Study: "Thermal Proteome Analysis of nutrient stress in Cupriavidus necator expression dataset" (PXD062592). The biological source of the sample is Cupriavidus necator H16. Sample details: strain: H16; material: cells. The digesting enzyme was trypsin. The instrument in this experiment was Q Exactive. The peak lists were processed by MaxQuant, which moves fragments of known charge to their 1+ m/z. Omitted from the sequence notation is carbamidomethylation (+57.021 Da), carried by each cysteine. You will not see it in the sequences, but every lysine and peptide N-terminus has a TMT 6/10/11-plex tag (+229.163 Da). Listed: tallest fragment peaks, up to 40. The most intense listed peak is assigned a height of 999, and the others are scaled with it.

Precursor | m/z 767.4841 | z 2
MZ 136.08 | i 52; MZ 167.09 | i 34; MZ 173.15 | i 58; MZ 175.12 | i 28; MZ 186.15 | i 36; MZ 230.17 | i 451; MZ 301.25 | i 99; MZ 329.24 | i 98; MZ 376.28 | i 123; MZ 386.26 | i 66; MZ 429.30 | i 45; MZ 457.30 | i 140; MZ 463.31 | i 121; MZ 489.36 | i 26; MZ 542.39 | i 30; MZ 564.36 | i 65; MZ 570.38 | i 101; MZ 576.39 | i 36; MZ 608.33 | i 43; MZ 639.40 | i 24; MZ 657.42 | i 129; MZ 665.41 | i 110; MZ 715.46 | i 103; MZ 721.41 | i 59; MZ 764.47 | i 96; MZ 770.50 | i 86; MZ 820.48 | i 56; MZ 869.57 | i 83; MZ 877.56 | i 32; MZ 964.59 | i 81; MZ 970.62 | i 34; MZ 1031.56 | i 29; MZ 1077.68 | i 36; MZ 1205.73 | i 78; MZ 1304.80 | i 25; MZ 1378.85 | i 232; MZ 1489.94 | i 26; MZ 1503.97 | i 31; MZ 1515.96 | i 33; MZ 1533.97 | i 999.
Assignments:
intact tag	230.17
a1	301.25
b1	329.24
y1	376.28
b2	386.26
a3	429.30
b3	457.30
y2	463.31
a4	542.39
y3	564.36
b4	570.38
b5-H2O	639.40
b5	657.42
y4	665.41
y5	764.47
b6	770.50
b7	869.57
y6	877.56
y7	964.59
b8	970.62
y8	1077.68
y10	1205.73
p	1533.97
Best candidate: VGALSIVTTSK
Confidence in the match: confident, 99%
Close rivals: none
Modified residues: only the fixed ones
Formula: C63[13C]8H126N14[15N]2O20
Calculated monoisotopic mass: 1532.9543 Da
Mass error: -0.5 ppm
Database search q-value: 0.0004
Source protein: Aminotransferase (tyrB1, Q0KCH9)
Position in protein: 257-267
Organism: Cupriavidus necator
Measured neutral mass: 1532.954 Da
Residues the ladder does not order: none